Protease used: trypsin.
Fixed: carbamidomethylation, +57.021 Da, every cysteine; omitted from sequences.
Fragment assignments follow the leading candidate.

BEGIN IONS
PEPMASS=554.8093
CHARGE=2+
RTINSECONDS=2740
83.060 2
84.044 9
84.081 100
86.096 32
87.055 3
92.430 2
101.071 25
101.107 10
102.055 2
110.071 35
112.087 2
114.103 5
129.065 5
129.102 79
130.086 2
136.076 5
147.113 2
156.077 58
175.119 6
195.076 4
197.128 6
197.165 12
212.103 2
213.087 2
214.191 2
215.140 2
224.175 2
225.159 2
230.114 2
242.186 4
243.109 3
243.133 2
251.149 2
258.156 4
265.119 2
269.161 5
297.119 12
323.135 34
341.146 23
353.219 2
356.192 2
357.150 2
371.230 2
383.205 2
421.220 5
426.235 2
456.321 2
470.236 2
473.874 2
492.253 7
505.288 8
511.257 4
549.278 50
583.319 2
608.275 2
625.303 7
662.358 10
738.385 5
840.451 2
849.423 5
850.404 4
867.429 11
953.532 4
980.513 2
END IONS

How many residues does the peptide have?
Length: 9 residues.

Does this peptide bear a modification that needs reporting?
The answer is no.

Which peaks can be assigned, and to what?
- y(1), 156.077
- y(2), 269.161
- y(3), 383.205
- y(4), 511.257
- y(5), 625.303
- y(6), 738.385
- y(7), 867.429
- y(8), 980.513
- b(2), 242.186
- b(3), 371.230
- b(7), 840.451
- b(8), 953.532
- y(2)-H2O, 251.149
- y(5)-NH3, 608.275
- y(7)-H2O, 849.423
- y(7)-NH3, 850.404
- b(2)-H2O, 224.175
- b(2)-NH3, 225.159
- b(3)-H2O, 353.219
- a(1), 101.107
- a(2), 214.191
- int(LNQ), 356.192
- int(NQN), 357.150
- int(LNQN), 470.236
- imm E-H2O, 84.044
- imm K-NH3, 84.081
- imm L/I, 86.096
- imm N, 87.055
- imm Q, 101.071
- imm E, 102.055
- imm H, 110.071

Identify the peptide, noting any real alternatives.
{"KIELNQNLH": "secure"}

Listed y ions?
y1, y2, y3, y4, y5, y6, y7 and y8.